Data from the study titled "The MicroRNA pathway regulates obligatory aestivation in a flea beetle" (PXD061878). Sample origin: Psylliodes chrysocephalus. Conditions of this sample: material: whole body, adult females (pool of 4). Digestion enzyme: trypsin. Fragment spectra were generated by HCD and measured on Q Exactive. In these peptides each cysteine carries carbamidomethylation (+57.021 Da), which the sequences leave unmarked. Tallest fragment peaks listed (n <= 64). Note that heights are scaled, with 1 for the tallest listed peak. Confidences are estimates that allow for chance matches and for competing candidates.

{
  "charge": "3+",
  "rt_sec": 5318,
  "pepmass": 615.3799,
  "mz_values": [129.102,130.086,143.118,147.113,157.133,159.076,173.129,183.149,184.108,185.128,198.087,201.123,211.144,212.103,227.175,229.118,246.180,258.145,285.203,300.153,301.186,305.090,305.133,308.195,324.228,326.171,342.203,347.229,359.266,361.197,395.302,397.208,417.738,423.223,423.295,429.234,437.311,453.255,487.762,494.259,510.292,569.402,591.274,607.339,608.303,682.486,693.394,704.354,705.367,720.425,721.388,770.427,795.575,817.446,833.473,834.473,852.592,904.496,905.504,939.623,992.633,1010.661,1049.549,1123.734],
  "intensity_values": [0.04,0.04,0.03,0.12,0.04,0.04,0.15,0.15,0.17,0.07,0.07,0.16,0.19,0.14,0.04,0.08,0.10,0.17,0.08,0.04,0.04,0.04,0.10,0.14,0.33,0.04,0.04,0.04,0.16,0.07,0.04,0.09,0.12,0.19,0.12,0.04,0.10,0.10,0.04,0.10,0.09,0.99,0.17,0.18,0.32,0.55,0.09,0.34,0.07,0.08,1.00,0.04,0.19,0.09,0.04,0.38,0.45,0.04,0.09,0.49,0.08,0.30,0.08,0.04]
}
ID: NPPIDALIASGILPILVK [firm, 99%]
Mods: none | Theoretical neutral mass: 1843.1183 Da | Matched intensity: 85% | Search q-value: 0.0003
Explained peaks: 721.388: b7, 569.402: y5, 682.486: y6, 939.623: y9, 852.592: y8, 834.473: b8, 704.354: b7-NH3, 324.228: int(ILP), 608.303: b6, 1010.661: y10, 423.223: int(PPID), 795.575: y7, 211.144: int(PI), 258.145: int(SGI), 591.274: b6-NH3, 184.108: a2, 201.123: int(ID-CO), 359.266: y3, 183.149: int(PI-CO), 308.195: int(PPI), 212.103: b2, 423.295: int(PILV), 147.113: y1, 437.311: int(ILPI), 494.259: int(PPIDA), 246.180: y2, 693.394: a7, 397.208: int(PIDA), 510.292: int(PIDAL), 905.504: b9, 817.446: b8-NH3, 229.118: int(ID), 285.203: y5++, 185.128: int(AL), 227.175: int(LI), 159.076: int(AS), 300.153: int(IDA), 157.133: int(AL-CO), 1123.734: y11, 129.102: y1-H2O, 130.086: y1-NH3, 326.171: int(PID)